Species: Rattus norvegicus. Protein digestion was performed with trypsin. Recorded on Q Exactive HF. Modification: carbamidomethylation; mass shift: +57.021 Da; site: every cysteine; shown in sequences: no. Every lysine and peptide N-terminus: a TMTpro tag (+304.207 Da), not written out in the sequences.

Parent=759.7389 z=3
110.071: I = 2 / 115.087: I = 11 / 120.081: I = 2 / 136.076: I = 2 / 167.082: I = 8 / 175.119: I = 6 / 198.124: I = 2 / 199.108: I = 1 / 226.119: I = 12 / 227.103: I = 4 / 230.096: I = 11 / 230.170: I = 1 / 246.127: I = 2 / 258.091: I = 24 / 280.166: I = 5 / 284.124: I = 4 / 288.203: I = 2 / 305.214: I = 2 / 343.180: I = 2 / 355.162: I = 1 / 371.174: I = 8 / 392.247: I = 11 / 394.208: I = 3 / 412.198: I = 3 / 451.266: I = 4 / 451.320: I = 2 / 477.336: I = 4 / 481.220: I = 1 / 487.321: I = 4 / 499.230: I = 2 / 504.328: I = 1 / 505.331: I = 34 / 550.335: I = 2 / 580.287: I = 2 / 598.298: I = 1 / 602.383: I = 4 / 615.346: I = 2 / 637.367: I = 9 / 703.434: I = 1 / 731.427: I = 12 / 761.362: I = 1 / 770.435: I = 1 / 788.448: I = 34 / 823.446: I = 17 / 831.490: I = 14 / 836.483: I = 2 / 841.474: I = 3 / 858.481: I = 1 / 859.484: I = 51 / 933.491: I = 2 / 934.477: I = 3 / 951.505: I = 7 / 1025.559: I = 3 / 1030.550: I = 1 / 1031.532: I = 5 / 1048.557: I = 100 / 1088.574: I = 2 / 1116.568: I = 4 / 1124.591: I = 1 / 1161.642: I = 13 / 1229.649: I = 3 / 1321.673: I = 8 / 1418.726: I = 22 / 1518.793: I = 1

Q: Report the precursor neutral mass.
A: 2276.195 Da, obtained as 3 × (m/z − 1.00728).

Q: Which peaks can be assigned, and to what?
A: y1 +R (175.119); y2 +I (288.203); y3 +Y (451.266); y4 +V (550.335); y5 +S (637.367); y6 +W (823.446); y7 +Q (951.505); y8 +P (1048.557); y9 +L (1161.642); y10 +C (1321.673); y11 +P (1418.726); b1 +S (392.247); b2 +L (505.331); b3 +P (602.383); b4 +E (731.427); b5 +G (788.448); b6 +A (859.484); b8 +PC (1116.568); b9 +L (1229.649); y7-H2O (933.491); y7-NH3 (934.477); y8-H2O (1030.550); y8-NH3 (1031.532); b2-H2O (487.321); b5-H2O (770.435); b6-H2O (841.474); a2 (477.336); a4 (703.434); a6 (831.490); a8 (1088.574); int(PQ-CO) (198.124); int(PE-CO) (199.108); int(PQ) (226.119); int(PE) (227.103); int(PC-CO) (230.096); int(PC) (258.091); int(PEG) (284.124); int(PEGA) (355.162); int(PCL) (371.174); int(PQW) (412.198); int(CLPQ) (499.230); int(PQWSV) (598.298); int(PQWSVY) (761.362); immonium Y (136.076); tag ion (305.214)

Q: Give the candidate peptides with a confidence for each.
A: {"SLPEGAPCLPQWSVYIR": "99%"}